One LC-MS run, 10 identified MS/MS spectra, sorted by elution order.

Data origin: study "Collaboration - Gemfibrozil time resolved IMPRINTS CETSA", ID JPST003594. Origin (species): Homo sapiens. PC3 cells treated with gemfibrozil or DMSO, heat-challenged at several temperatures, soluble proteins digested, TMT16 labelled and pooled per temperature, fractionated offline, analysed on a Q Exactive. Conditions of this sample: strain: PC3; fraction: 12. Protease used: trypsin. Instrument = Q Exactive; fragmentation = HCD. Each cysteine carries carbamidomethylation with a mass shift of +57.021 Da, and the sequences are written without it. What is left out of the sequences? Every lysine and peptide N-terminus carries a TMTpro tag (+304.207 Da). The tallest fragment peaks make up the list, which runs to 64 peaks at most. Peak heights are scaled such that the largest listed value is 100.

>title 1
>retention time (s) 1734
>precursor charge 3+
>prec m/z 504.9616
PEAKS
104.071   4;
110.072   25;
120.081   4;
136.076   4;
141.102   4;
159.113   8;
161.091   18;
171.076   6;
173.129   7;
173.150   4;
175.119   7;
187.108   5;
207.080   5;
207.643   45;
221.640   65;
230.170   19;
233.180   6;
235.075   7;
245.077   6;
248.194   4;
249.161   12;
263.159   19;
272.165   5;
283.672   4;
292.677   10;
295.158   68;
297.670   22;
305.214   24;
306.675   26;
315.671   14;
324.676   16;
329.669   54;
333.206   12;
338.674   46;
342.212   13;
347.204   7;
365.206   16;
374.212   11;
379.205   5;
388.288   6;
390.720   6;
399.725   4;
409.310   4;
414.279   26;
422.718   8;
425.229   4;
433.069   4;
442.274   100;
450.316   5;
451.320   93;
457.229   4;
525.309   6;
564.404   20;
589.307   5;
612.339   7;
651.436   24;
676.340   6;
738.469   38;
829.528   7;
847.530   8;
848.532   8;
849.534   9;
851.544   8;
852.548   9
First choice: HM(ox)SVSSIK
Confidence: 99%
Other possibilities: none
Modifications: oxidation on M2
Precursor mass error: +0.2 ppm
Ion assignments: [(110.072, "imm. H"), (159.113, "int(SV-CO)"), (187.108, "int(SV)"), (207.080, "int(M(ox)S-CO)"), (221.640, "b1 2+"), (235.075, "int(M(ox)S)"), (295.158, "b2 2+"), (305.214, "whole tag"), (329.669, "b3-H2O 2+"), (338.674, "b3 2+"), (379.205, "b4-H2O 2+"), (414.279, "a1"), (422.718, "b5-H2O 2+"), (442.274, "b1"), (451.320, "y1"), (525.309, "b2-CH4SO"), (564.404, "y2"), (589.307, "b2"), (612.339, "b3-CH4SO"), (651.436, "y3"), (676.340, "b3"), (738.469, "y4")]

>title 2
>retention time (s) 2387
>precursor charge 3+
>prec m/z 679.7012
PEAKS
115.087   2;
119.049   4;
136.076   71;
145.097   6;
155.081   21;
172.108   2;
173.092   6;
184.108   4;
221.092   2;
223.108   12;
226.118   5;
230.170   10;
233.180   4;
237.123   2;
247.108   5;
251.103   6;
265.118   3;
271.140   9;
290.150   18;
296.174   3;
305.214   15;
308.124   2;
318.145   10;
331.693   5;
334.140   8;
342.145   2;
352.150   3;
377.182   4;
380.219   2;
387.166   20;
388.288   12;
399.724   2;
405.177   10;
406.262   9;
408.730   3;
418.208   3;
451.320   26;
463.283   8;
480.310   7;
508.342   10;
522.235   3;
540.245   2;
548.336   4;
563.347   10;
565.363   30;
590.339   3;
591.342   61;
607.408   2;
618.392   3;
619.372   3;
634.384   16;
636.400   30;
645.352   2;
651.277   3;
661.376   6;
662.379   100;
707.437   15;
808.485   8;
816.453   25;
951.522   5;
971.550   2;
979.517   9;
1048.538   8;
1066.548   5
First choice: TGQAPGYSYTAANK
Confidence: 99%
Other possibilities: none
Modifications: only the fixed ones
Precursor mass error: -0.3 ppm
Ion assignments: [(136.076, "imm. Y"), (145.097, "int(TA-CO)"), (155.081, "int(PG)"), (173.092, "int(TA)"), (221.092, "int(GY)"), (223.108, "int(YS-CO)"), (226.118, "int(APG)"), (237.123, "int(YT-CO)"), (247.108, "int(YT-H2O)"), (251.103, "int(YS)"), (265.118, "int(YT)"), (305.214, "whole tag"), (308.124, "int(GYS)"), (318.145, "int(PGY)"), (334.140, "int(SYT-H2O)"), (352.150, "int(SYT)"), (405.177, "int(PGYS)"), (406.262, "b1"), (451.320, "y1"), (463.283, "b2"), (548.336, "y2-NH3"), (563.347, "a3"), (565.363, "y2"), (591.342, "b3"), (618.392, "y3-H2O"), (619.372, "y3-NH3"), (634.384, "a4"), (636.400, "y3"), (645.352, "b4-NH3"), (662.379, "b4"), (707.437, "y4"), (808.485, "y5"), (816.453, "b6"), (951.522, "a7"), (971.550, "y6"), (979.517, "b7"), (1048.538, "b8-H2O"), (1066.548, "b8")]

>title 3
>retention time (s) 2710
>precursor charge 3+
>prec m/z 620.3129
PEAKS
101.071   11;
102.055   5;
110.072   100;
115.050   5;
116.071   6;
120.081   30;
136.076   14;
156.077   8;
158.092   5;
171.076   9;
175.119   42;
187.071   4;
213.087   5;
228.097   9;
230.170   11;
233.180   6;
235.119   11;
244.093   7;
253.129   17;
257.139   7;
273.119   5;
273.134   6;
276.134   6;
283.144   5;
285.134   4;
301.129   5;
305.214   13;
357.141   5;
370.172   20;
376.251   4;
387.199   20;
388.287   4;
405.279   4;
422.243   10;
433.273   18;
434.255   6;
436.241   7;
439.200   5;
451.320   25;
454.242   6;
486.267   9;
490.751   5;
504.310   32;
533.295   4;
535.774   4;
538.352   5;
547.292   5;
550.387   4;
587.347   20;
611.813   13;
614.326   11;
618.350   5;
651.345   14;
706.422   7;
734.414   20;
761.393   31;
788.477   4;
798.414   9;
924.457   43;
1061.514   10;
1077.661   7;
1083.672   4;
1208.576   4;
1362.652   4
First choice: QAM(ox)FHYFQVPDR
Confidence: 99%
Other possibilities: none
Modifications: oxidation on M3
Precursor mass error: +0.6 ppm
Ion assignments: [(101.071, "imm. Q"), (110.072, "imm. H"), (120.081, "imm. F"), (136.076, "imm. Y"), (158.092, "y1-NH3"), (175.119, "y1"), (213.087, "int(PD)"), (257.139, "int(FH-CO)"), (273.119, "y2-NH3"), (273.134, "int(HY-CO)"), (276.134, "int(FQ)"), (285.134, "int(FH)"), (301.129, "int(HY)"), (305.214, "whole tag"), (370.172, "y3-NH3"), (387.199, "y3"), (405.279, "a1"), (433.273, "b1"), (439.200, "int(YFQ)"), (486.267, "y4"), (504.310, "b2"), (587.347, "b3-CH4SO"), (614.326, "y5"), (651.345, "b3"), (734.414, "b4-CH4SO"), (761.393, "y6"), (798.414, "b4"), (924.457, "y7"), (1061.514, "y8"), (1208.576, "y9"), (1362.652, "y11-CH4SO")]

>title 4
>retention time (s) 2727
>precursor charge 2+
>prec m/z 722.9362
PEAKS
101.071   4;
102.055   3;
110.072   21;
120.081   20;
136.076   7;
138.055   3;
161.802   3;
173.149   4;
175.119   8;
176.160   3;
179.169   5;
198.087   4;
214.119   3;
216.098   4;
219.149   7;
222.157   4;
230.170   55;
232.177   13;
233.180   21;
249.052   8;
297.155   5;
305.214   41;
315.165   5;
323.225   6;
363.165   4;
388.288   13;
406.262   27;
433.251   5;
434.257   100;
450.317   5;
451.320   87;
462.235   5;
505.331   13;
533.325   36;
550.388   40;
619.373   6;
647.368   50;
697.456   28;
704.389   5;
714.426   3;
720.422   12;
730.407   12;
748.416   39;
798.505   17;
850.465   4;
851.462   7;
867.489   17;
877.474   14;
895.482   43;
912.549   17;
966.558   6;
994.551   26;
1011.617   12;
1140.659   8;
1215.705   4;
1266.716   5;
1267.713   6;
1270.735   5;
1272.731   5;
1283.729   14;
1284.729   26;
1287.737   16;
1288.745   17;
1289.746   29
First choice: EVNTFVK
Confidence: 99%
Other possibilities: none
Modifications: only the fixed ones
Precursor mass error: -0.3 ppm
Ion assignments: [(102.055, "imm. E"), (120.081, "imm. F"), (198.087, "int(NT-H2O)"), (214.119, "int(VN)"), (216.098, "int(NT)"), (297.155, "int(VNT-H2O)"), (305.214, "whole tag"), (315.165, "int(VNT)"), (363.165, "int(NTF)"), (406.262, "a1"), (434.257, "b1"), (451.320, "y1"), (462.235, "int(VNTF)"), (505.331, "a2"), (533.325, "b2"), (550.388, "y2"), (619.373, "a3"), (647.368, "b3"), (697.456, "y3"), (714.426, "precursor-NH3 2+"), (720.422, "a4"), (730.407, "b4-H2O"), (748.416, "b4"), (798.505, "y4"), (867.489, "a5"), (877.474, "b5-H2O"), (895.482, "b5"), (912.549, "y5"), (966.558, "a6"), (994.551, "b6"), (1011.617, "y6")]

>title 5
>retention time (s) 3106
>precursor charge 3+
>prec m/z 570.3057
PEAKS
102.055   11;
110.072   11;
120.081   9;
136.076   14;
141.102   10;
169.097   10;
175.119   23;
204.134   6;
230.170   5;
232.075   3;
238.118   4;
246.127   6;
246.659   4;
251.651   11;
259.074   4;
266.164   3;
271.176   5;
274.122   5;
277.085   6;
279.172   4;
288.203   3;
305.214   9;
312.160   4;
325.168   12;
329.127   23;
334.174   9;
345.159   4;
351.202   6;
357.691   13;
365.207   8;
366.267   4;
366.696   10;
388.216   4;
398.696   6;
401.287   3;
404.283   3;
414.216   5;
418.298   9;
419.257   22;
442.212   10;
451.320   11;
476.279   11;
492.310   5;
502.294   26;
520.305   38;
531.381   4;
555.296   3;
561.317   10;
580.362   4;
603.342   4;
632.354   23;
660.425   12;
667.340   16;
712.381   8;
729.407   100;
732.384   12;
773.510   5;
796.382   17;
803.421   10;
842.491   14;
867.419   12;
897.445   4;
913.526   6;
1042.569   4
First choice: NTM(ox)EALPACLLR
Confidence: 99%
Other possibilities: none
Modifications: oxidation on M3
Precursor mass error: -1.2 ppm
Ion assignments: [(102.055, "imm. E"), (141.102, "int(PA-CO)"), (169.097, "int(PA)"), (175.119, "y1"), (232.075, "int(AC)"), (246.127, "int(CL-CO)"), (259.074, "int(M(ox)E-H2O)"), (271.176, "y2-NH3"), (274.122, "int(CL)"), (277.085, "int(M(ox)E)"), (288.203, "y2"), (305.214, "whole tag"), (329.127, "int(PAC)"), (345.159, "int(ACL)"), (365.207, "y6 2+"), (401.287, "y3"), (419.257, "b1"), (442.212, "int(LPAC)"), (492.310, "a2"), (502.294, "b2-H2O"), (520.305, "b2"), (555.296, "int(PACLL)"), (561.317, "y4"), (603.342, "b3-CH4SO"), (632.354, "y5"), (667.340, "b3"), (712.381, "y6-NH3"), (729.407, "y6"), (732.384, "b4-CH4SO"), (796.382, "b4"), (803.421, "b5-CH4SO"), (842.491, "y7"), (867.419, "b5"), (913.526, "y8"), (1042.569, "y9")]

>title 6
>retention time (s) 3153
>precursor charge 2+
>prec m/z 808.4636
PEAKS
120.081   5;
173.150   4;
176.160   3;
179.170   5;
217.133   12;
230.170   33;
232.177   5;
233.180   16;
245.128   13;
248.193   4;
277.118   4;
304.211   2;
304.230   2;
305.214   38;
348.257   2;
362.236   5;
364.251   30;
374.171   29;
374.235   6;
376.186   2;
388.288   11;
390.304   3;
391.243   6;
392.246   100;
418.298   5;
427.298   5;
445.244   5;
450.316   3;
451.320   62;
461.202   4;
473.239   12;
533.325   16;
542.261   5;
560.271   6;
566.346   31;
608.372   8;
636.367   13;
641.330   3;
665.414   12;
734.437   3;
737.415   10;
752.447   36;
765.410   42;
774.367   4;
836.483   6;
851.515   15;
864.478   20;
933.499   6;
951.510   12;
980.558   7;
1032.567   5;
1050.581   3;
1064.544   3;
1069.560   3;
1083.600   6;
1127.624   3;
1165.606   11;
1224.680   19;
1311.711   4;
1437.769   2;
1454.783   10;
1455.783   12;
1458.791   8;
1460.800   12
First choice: SPFEVSVDK
Confidence: 99%
Other possibilities: none
Modifications: only the fixed ones
Precursor mass error: +0.8 ppm
Ion assignments: [(120.081, "imm. F"), (217.133, "int(PF-CO)"), (245.128, "int(PF)"), (277.118, "int(FE)"), (305.214, "whole tag"), (364.251, "a1"), (374.171, "int(PFE)"), (376.186, "int(FEV)"), (392.246, "b1"), (451.320, "y1"), (473.239, "int(PFEV)"), (560.271, "int(PFEVS)"), (566.346, "y2"), (608.372, "a3"), (636.367, "b3"), (665.414, "y3"), (734.437, "y4-H2O"), (737.415, "a4"), (752.447, "y4"), (765.410, "b4"), (836.483, "a5"), (851.515, "y5"), (864.478, "b5"), (933.499, "b6-H2O"), (951.510, "b6"), (980.558, "y6"), (1032.567, "b7-H2O"), (1050.581, "b7"), (1127.624, "y7"), (1165.606, "b8"), (1224.680, "y8")]

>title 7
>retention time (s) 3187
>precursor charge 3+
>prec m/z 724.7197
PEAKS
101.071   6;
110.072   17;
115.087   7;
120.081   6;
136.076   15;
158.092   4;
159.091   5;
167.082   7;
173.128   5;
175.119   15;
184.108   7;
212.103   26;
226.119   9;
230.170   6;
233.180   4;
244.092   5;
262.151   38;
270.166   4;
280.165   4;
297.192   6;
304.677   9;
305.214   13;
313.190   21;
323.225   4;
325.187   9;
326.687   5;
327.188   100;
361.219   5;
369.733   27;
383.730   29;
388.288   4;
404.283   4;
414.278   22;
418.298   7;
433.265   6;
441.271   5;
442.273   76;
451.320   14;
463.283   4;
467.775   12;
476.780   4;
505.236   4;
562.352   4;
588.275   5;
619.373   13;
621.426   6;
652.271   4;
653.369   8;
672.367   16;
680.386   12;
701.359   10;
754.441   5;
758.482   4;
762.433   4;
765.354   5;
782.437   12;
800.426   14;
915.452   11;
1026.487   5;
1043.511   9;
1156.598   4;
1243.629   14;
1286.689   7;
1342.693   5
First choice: HPNIVSLQDVLM(ox)QDSR
Confidence: 99%
Other possibilities: none
Modifications: oxidation on M12
Precursor mass error: +2.0 ppm
Ion assignments: [(101.071, "imm. Q"), (110.072, "imm. H"), (158.092, "y1-NH3"), (175.119, "y1"), (184.108, "int(PN-CO)"), (212.103, "int(PN)"), (244.092, "int(QD)"), (262.151, "y2"), (270.166, "b2 2+"), (305.214, "whole tag"), (325.187, "int(PNI)"), (327.188, "b3 2+"), (383.730, "b4 2+"), (414.278, "a1"), (433.265, "b5 2+"), (442.273, "b1"), (467.775, "b6-H2O 2+"), (476.780, "b6 2+"), (505.236, "y4"), (588.275, "y5-CH4SO"), (652.271, "y5"), (653.369, "b3"), (701.359, "y6-CH4SO"), (765.354, "y6"), (800.426, "y7-CH4SO"), (915.452, "y8-CH4SO"), (1043.511, "y9-CH4SO"), (1156.598, "y10-CH4SO"), (1243.629, "y11-CH4SO"), (1342.693, "y12-CH4SO")]

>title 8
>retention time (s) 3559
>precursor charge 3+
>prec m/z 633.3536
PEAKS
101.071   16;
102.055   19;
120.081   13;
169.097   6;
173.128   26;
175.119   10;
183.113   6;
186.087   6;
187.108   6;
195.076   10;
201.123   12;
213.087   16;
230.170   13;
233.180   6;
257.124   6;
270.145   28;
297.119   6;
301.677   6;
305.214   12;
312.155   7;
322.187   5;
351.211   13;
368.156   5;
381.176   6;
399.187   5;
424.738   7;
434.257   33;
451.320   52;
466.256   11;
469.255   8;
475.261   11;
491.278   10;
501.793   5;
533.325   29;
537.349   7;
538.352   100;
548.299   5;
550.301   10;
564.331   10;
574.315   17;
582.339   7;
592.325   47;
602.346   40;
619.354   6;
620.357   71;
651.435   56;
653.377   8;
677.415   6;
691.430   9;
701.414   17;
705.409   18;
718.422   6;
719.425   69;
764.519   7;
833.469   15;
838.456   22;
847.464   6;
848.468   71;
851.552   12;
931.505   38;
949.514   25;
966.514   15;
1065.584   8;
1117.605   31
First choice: EGTIQVQGQALFFR
Confidence: 99%
Other possibilities: none
Modifications: only the fixed ones
Precursor mass error: +0.4 ppm
Ion assignments: [(101.071, "imm. Q"), (102.055, "imm. E"), (120.081, "imm. F"), (175.119, "y1"), (257.124, "int(GQA)"), (305.214, "whole tag"), (322.187, "y2"), (434.257, "b1"), (469.255, "y3"), (491.278, "b2"), (564.331, "a3"), (574.315, "b3-H2O"), (582.339, "y4"), (592.325, "b3"), (653.377, "y5"), (677.415, "a4"), (705.409, "b4"), (833.469, "b5"), (838.456, "y7"), (966.514, "y8"), (1065.584, "y9")]
Likely also present: EVSVETVSILSK [z=3] - y1 451.320, b2 533.325, y2 538.352, b3 620.357, y3 651.435, b4 719.425, y4 764.519, b5 848.468, y5 851.552, b6 949.514

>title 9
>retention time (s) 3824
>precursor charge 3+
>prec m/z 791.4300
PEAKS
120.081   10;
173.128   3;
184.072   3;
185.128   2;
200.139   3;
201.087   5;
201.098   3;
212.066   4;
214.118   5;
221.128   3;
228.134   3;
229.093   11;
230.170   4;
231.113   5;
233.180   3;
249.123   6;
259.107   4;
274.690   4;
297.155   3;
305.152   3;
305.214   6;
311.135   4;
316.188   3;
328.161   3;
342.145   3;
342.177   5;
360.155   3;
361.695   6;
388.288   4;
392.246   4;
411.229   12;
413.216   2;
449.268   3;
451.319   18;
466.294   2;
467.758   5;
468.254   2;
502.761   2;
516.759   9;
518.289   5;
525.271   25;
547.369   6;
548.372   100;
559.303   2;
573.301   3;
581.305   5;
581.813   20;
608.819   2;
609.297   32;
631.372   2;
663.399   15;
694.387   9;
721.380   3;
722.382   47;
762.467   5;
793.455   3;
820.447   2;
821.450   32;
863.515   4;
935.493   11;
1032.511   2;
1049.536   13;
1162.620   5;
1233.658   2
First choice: SGCIVNNLAEFTVDPK
Confidence: 99%
Other possibilities: none
Modifications: only the fixed ones
Precursor mass error: -0.9 ppm
Ion assignments: [(120.081, "imm. F"), (185.128, "int(LA)"), (200.139, "int(NL-CO)"), (201.087, "int(AE)"), (201.098, "int(NN-CO)"), (214.118, "int(VN)"), (221.128, "int(FT-CO)"), (228.134, "int(NL)"), (229.093, "int(NN)"), (231.113, "int(FT-H2O)"), (249.123, "int(FT)"), (274.690, "y2 2+"), (305.214, "whole tag"), (328.161, "int(VNN)"), (342.177, "int(NNL)"), (392.246, "b1"), (413.216, "int(NNLA)"), (449.268, "b2"), (451.319, "y1"), (548.372, "y2"), (581.305, "a3"), (609.297, "b3"), (663.399, "y3"), (694.387, "a4"), (722.382, "b4"), (762.467, "y4"), (793.455, "a5"), (821.450, "b5"), (863.515, "y5"), (935.493, "b6"), (1032.511, "b7-NH3"), (1049.536, "b7"), (1162.620, "b8"), (1233.658, "b9")]

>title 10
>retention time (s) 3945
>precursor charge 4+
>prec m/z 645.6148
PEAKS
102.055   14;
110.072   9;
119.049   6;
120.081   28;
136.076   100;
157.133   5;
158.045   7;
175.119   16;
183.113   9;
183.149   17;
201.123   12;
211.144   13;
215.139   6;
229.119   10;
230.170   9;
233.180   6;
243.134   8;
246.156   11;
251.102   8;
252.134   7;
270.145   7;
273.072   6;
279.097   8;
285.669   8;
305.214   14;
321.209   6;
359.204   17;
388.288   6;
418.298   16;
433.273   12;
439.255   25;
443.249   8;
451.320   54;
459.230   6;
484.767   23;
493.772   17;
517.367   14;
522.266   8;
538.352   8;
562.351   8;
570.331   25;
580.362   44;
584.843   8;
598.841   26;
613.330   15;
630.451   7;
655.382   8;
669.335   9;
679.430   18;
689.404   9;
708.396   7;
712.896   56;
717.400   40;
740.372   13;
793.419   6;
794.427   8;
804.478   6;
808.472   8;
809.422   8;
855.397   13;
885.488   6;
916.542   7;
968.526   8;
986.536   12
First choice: QHFPATPLLDYALEVEK
Confidence: 99%
Other possibilities: none
Modifications: only the fixed ones
Precursor mass error: +0.3 ppm
Ion assignments: [(102.055, "imm. E"), (110.072, "imm. H"), (120.081, "imm. F"), (136.076, "imm. Y"), (183.149, "int(PL-CO)"), (201.123, "int(LD-CO)"), (211.144, "int(PL)"), (215.139, "int(LE-CO)"), (229.119, "int(LD)"), (243.134, "int(LE)"), (251.102, "int(DY-CO)"), (252.134, "int(PAT-H2O)"), (270.145, "int(PAT)"), (279.097, "int(DY)"), (285.669, "b2 2+"), (305.214, "whole tag"), (359.204, "b3 2+"), (433.273, "b1"), (439.255, "int(PLLD)"), (443.249, "b5 2+"), (451.320, "y1"), (484.767, "b6-H2O 2+"), (493.772, "b6 2+"), (562.351, "y2-H2O"), (570.331, "b2"), (580.362, "y2"), (598.841, "b8 2+"), (655.382, "b9 2+"), (679.430, "y3"), (689.404, "a3"), (712.896, "b10 2+"), (717.400, "b3"), (794.427, "b11 2+"), (808.472, "y4"), (885.488, "b5"), (968.526, "b6-H2O"), (986.536, "b6")]